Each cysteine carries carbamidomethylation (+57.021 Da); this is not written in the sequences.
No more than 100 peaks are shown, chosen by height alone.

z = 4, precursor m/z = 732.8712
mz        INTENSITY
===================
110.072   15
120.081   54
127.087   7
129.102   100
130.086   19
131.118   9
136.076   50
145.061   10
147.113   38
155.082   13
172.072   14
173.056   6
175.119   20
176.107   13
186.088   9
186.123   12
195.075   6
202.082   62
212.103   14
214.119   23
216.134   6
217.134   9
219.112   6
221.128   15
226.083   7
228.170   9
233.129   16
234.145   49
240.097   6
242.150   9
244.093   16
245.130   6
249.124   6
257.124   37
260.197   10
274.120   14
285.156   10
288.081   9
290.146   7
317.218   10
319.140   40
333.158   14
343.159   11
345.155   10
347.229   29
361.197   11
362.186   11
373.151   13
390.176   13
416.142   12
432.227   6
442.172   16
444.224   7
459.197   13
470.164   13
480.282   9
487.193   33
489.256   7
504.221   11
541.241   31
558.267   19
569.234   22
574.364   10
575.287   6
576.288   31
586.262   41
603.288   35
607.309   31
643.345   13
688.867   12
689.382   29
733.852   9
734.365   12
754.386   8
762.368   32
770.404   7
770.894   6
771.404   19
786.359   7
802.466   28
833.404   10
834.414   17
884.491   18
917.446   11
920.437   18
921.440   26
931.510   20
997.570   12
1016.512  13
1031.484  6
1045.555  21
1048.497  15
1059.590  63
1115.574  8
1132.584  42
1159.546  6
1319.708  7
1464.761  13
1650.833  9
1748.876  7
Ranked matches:
1. VKPFTQQDGM[Oxidation]IQYGPYPNLKPFSEK: 0.85
Molecular formula: C135H202N32O39S | Theoretical neutral mass: 2927.4528 Da | Error: +1.0 ppm | Bonds covered: 8 of 24 | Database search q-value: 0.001 | Neutral mass: 2927.456 Da
Identified fragments: immonium F 120.081, y1-H2O 129.102, y1-NH3 130.086, immonium Y 136.076, y1 147.113, b2 228.170, y5 607.309, y12 2+ 688.867, y13 2+ 770.404, y14 2+ 834.414, y9 1059.590, y11 1319.708, y14-NH3 1650.833

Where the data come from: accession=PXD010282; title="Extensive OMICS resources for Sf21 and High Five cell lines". Species in the dataset: Spodoptera frugiperda and Trichoplusia ni. Conditions of this sample: strain: Sf21; material: cells; extract: tryptic peptides, high pH reversed-phase prefractionated; method: MaxQuant Andromeda peak list, HCD FTMS. Digestion of the proteins employed trypsin. Where isotope peaks gave a fragment's charge, it was converted to its singly charged m/z.